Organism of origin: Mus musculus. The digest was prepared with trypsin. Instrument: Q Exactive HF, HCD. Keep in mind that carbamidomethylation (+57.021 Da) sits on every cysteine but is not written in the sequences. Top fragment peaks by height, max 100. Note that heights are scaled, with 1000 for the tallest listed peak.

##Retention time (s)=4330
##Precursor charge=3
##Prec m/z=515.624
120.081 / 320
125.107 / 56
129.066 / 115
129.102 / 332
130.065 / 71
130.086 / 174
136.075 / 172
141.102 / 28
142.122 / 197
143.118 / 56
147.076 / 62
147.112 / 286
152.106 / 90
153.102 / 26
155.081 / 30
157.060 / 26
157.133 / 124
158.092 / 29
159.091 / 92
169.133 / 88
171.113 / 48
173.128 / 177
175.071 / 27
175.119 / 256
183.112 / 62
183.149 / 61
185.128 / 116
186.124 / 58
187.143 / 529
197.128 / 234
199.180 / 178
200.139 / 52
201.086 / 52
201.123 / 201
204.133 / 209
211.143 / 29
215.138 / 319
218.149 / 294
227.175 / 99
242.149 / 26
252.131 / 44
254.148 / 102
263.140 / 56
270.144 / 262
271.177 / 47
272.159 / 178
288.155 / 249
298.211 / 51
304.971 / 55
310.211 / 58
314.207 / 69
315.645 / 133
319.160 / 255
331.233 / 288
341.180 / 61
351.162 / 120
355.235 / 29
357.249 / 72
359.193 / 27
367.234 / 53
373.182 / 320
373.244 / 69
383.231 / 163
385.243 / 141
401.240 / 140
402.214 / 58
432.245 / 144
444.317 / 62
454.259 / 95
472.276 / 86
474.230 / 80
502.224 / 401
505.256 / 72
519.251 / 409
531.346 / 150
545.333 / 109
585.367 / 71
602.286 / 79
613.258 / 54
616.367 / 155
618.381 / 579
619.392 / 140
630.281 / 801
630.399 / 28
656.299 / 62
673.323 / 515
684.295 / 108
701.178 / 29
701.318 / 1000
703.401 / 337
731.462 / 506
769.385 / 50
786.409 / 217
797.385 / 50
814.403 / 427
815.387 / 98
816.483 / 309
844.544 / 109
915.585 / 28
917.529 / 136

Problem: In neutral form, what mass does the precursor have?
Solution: Neutral mass: 1543.850 Da; formula: (m/z − 1.00728) × 3.

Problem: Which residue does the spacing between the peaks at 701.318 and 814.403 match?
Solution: The separation is 113.085, consistent with leucine or isoleucine (L/I) at residue mass 113.084.

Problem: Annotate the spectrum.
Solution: y1 at 147.112 | y2 at 218.149 | y3 at 331.233 | y4 at 444.317 | y5 at 531.346 | y6 at 618.381 | y7 at 731.462 | y8 at 844.544 | y9 at 915.585 | b3 at 373.182 | b4 at 502.224 | b5 at 630.281 | b5^2+ at 315.645 | b6 at 701.318 | b6^2+ at 351.162 | b7 at 814.403 | y1-H2O at 129.102 | y1-NH3 at 130.086 | y2-H2O at 200.139 | y2-NH3 at 201.123 | y3-NH3 at 314.207 | b5-NH3 at 613.258 | b6-NH3 at 684.295 | a4 at 474.230 | a5 at 602.286 | a6 at 673.323 | a7 at 786.409 | internal-LSS-H2O at 270.144 | internal-LSS at 288.155 | internal-ALL at 298.211 | internal-ALLS at 385.243 | internal-LLSS at 401.240

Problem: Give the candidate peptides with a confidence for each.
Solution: RTDEQALLSSILAK, 0.99

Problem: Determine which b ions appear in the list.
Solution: b3, b4, b5, b6 and b7.

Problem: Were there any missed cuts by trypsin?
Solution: 1 in total, after R1.

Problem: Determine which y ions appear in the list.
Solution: y1, y2, y3, y4, y5, y6, y7, y8 and y9.

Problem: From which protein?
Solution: Ragulator complex protein LAMTOR1 (Lamtor1, Q9CQ22), residues 47 to 60.